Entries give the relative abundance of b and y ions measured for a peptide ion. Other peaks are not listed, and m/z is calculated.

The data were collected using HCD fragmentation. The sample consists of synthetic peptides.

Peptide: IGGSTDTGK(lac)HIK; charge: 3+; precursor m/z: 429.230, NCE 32
147.113 = 70 = y1
171.113 = 36 = b2
228.134 = 4 = b3
260.197 = 31 = y2
299.190 = 7 = y4^2
315.166 = 4 = b4
327.700 = 5 = y5^2
378.224 = 39 = y6^2
397.256 = 36 = y3
416.214 = 1 = b5
435.738 = 12 = y7^2
486.261 = 44 = y8^2
513.746 = 1 = b10^2
529.777 = 37 = y9^2
531.241 = 4 = b6
558.288 = 32 = y10^2
570.288 = 3 = b11^2
586.799 = 100 = y11^2
597.372 = 16 = y4
654.393 = 58 = y5
755.441 = 57 = y6
870.468 = 66 = y7
889.426 = 1 = b9
971.516 = 21 = y8
1026.485 = 11 = b10
1058.548 = 4 = y9

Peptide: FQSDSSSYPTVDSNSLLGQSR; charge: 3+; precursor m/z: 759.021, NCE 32
175.119 = 24 = y1
262.151 = 20 = y2
276.134 = 37 = b2
363.166 = 11 = b3
380.719 = 1 = y7^2
390.210 = 10 = y3
447.231 = 100 = y4
478.193 = 11 = b4
560.315 = 79 = y5
565.225 = 5 = b5
652.257 = 10 = b6
673.399 = 33 = y6
687.355 = 27 = y13^2
739.289 = 3 = b7
768.886 = 3 = y14^2
874.474 = 16 = y8
899.434 = 1 = y17^2
902.353 = 16 = b8
961.506 = 33 = y9
999.405 = 1 = b9
1076.533 = 52 = y10
1100.453 = 1 = b10
1175.601 = 13 = y11
1276.649 = 13 = y12
1373.702 = 9 = y13

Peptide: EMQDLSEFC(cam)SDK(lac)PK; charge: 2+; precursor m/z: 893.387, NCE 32
147.113 = 40 = y1
244.166 = 100 = y2
261.090 = 42 = b2
389.149 = 32 = b3
444.282 = 46 = y3
504.176 = 17 = b4
559.309 = 7 = y4
617.260 = 14 = b5
646.341 = 25 = y5
704.292 = 1 = b6
833.335 = 8 = b7
1140.434 = 2 = b9
1169.514 = 1 = y9
1227.466 = 1 = b10
1282.598 = 1 = y10

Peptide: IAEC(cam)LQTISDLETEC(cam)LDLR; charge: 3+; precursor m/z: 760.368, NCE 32
175.119 = 65 = y1
185.128 = 22 = b2
288.203 = 90 = y2
314.171 = 19 = b3
338.676 = 5 = y5^2
403.230 = 44 = y3
453.721 = 3 = y7^2
474.202 = 31 = b4
516.314 = 27 = y4
587.286 = 18 = b5
676.345 = 100 = y5
715.344 = 23 = b6
805.387 = 47 = y6
816.392 = 20 = b7
906.435 = 81 = y7
1016.508 = 5 = b9
1035.478 = 53 = y8
1131.535 = 32 = b10
1148.562 = 18 = y9
1350.621 = 29 = y11

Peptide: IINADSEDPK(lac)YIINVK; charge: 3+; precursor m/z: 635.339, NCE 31
147.113 = 96 = y1
227.175 = 53 = b2
246.181 = 16 = y2
341.218 = 83 = b3
360.224 = 37 = y3
412.255 = 4 = b4
473.308 = 52 = y4
523.816 = 100 = y8^2
527.282 = 31 = b5
581.329 = 45 = y9^2
586.392 = 65 = y5
614.314 = 28 = b6
743.357 = 8 = b7
749.456 = 78 = y6
839.420 = 5 = y14^2
858.384 = 48 = b8
879.451 = 6 = b15^2
949.572 = 27 = y7
1046.625 = 18 = y8
1155.553 = 11 = b10
1290.694 = 2 = y10
1377.726 = 2 = y11

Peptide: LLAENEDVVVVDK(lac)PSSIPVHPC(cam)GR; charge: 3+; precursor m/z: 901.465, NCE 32
175.119 = 18 = y1
227.175 = 100 = b2
232.140 = 11 = y2
298.213 = 27 = b3
411.706 = 14 = y7^2
427.255 = 13 = b4
489.224 = 4 = y4
541.298 = 7 = b5
626.283 = 4 = y5
670.341 = 4 = b6
785.368 = 9 = b7
822.404 = 2 = y7
884.436 = 26 = b8
884.454 = 26 = b16^2
909.980 = 1 = y16^2
983.504 = 5 = b9
1022.520 = 3 = y9
1081.549 = 2 = y19^2
1082.573 = 18 = b10
1109.552 = 9 = y10
1181.641 = 3 = b11
1236.128 = 50 = b22^2
1296.668 = 2 = b12

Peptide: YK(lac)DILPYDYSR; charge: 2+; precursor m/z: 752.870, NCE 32
175.119 = 23 = y1
262.151 = 4 = y2
364.187 = 32 = b2
425.214 = 25 = y3
457.224 = 1 = y7^2
479.214 = 52 = b3
540.241 = 3 = y4
592.298 = 19 = b4
703.305 = 2 = y5
800.357 = 100 = y6
802.435 = 1 = b6
913.441 = 37 = y7
1026.526 = 18 = y8
1141.552 = 58 = y9
1330.620 = 1 = b10
1341.668 = 1 = y10

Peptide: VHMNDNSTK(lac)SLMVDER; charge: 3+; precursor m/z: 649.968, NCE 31
175.119 = 16 = y1
237.135 = 6 = b2
304.162 = 20 = y2
325.152 = 2 = y5^2
368.175 = 5 = b3
381.694 = 1 = y6^2
419.188 = 4 = y3
425.210 = 1 = y7^2
450.187 = 1 = b8^2
482.218 = 2 = b4
518.257 = 15 = y4
525.268 = 1 = y8^2
575.792 = 1 = y9^2
597.245 = 4 = b5
650.304 = 100 = b11^2
711.288 = 2 = b6
762.381 = 9 = y6
798.320 = 5 = b7
849.413 = 22 = y7
899.368 = 7 = b8
1049.530 = 5 = y8
1099.484 = 1 = b9
1150.577 = 2 = y9
1186.516 = 1 = b10
1299.600 = 1 = b11

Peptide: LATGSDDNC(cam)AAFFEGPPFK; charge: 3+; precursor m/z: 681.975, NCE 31
147.113 = 37 = y1
185.128 = 35 = b2
286.176 = 11 = b3
294.181 = 100 = y2
391.234 = 19 = y3
411.213 = 7 = y7^2
430.230 = 2 = b5
488.287 = 76 = y4
545.257 = 6 = b6
545.308 = 82 = y5
555.785 = 2 = y10^2
660.284 = 10 = b7
674.351 = 53 = y6
774.326 = 13 = b8
821.419 = 65 = y7
851.364 = 1 = y15^2
879.875 = 1 = y16^2
934.357 = 17 = b9
968.488 = 48 = y8
1005.394 = 2 = b10
1039.525 = 57 = y9
1076.431 = 11 = b11
1110.562 = 11 = y10
1223.500 = 1 = b12
1270.593 = 1 = y11
1384.635 = 1 = y12

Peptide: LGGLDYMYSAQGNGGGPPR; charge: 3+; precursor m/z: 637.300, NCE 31
171.113 = 27 = b2
175.119 = 43 = y1
213.627 = 1 = y4^2
228.134 = 30 = b3
341.218 = 16 = b4
369.224 = 31 = y3
426.246 = 20 = y4
455.728 = 13 = y10^2
456.245 = 12 = b5
483.267 = 23 = y5
540.289 = 35 = y6
619.309 = 61 = b6
654.332 = 7 = y7
711.353 = 100 = y8
750.349 = 13 = b7
785.341 = 8 = y15^2
839.412 = 21 = y9
910.449 = 7 = y10
997.481 = 17 = y11
1000.444 = 2 = b9
1160.544 = 23 = y12
1199.540 = 4 = b11

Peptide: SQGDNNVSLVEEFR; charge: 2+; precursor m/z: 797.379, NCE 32
175.119 = 12 = y1
216.098 = 41 = b2
273.119 = 13 = b3
322.187 = 26 = y2
388.146 = 3 = b4
451.230 = 13 = y3
502.189 = 5 = b5
546.788 = 1 = y9^2
580.273 = 35 = y4
616.232 = 5 = b6
661.323 = 1 = y11^2
679.341 = 32 = y5
715.301 = 3 = b7
792.425 = 20 = y6
879.457 = 100 = y7
915.417 = 1 = b9
978.525 = 31 = y8
1092.568 = 19 = y9
1143.528 = 1 = b11
1206.611 = 16 = y10
1272.570 = 1 = b12
1321.638 = 11 = y11
1378.660 = 43 = y12